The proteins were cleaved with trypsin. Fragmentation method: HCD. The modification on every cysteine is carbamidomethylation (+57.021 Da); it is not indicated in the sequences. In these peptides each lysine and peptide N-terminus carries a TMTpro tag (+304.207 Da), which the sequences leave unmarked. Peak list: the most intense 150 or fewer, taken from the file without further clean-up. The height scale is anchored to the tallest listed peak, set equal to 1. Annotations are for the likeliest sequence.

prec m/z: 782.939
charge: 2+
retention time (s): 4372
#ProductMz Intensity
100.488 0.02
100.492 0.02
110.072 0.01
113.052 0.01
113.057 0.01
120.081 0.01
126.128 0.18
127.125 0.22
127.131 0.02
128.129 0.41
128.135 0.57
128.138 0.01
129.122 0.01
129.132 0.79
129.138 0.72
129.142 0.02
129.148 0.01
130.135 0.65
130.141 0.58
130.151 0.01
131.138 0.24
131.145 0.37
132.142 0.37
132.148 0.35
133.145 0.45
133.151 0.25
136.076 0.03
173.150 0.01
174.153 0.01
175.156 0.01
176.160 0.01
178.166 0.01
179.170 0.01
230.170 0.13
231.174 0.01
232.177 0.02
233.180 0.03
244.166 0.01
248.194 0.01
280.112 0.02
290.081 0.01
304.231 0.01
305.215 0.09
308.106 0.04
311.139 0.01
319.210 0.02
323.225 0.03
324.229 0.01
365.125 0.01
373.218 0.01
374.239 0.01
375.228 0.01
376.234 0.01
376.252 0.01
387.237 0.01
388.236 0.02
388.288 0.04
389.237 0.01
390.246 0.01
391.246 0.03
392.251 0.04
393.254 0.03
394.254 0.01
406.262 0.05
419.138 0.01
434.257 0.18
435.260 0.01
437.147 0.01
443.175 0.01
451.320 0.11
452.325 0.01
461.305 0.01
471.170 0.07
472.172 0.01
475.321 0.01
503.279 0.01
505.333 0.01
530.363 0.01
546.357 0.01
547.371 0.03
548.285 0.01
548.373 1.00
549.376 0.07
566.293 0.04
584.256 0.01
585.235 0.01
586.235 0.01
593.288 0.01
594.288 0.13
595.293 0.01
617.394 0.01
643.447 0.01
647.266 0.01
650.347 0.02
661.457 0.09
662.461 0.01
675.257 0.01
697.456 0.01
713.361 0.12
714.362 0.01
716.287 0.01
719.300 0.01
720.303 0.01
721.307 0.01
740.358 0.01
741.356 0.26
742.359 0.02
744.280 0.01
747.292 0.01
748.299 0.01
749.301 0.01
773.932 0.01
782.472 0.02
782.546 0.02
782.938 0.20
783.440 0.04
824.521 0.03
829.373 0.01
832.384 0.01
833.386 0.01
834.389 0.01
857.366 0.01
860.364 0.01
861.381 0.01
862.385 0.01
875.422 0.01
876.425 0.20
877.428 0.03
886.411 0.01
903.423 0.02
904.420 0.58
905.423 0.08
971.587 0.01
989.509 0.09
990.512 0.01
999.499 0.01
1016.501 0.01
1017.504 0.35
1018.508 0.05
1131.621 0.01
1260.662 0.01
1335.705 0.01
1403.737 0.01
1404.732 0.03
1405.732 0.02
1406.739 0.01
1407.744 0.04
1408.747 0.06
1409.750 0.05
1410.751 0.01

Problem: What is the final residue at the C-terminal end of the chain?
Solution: Lysine (K).

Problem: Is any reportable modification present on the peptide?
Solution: No, none.

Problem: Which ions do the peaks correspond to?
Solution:
imm(F) 120.081
tag reporter 126.128
tag reporter 127.125
tag reporter 127.131
tag reporter 128.129
tag reporter 128.135
tag reporter 128.138
tag reporter 129.132
tag reporter 129.138
tag reporter 129.142
tag reporter 130.135
tag reporter 130.141
tag reporter 131.138
tag reporter 131.145
tag reporter 132.142
tag reporter 132.148
tag reporter 133.145
tag reporter 133.151
imm(Y) 136.076
int CF-CO 280.112
intact tag 305.215
int CF 308.106
int FY 311.139
a1 406.262
b1 434.257
b1 iso1 435.260
y1 451.320
y1 iso1 452.325
int CFY 471.170
int CFY iso1 472.172
y2-H2O 530.363
y2 548.373
y2 iso1 549.376
a2 566.293
int CFYI 584.256
b2 594.288
b2 iso1 595.293
y3-H2O 643.447
y3 661.457
y3 iso1 662.461
a3 713.361
a3 iso1 714.362
b3 741.356
b3 iso1 742.359
p-H2O++ 773.932
p++ 782.938
p++ iso1 783.440
y4 824.521
a4 876.425
a4 iso1 877.428
b4-H2O 886.411
b4 904.420
b4 iso1 905.423
y5 971.587
a5 989.509
a5 iso1 990.512
b5-H2O 999.499
b5 1017.504
b5 iso1 1018.508
y6 1131.621

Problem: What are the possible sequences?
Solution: ECFYIPK
Assignment confidence: 99%

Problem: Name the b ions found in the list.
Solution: b1, b2, b3, b4 and b5.

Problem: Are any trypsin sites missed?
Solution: No site was missed.

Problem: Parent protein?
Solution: Kynureninase (KYNU, Q16719, Homo sapiens), residues 44 to 50.

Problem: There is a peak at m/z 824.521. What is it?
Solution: The ion at m/z 824.521 is y4, corresponding to the last 4 residues (YIPK), charge 1+.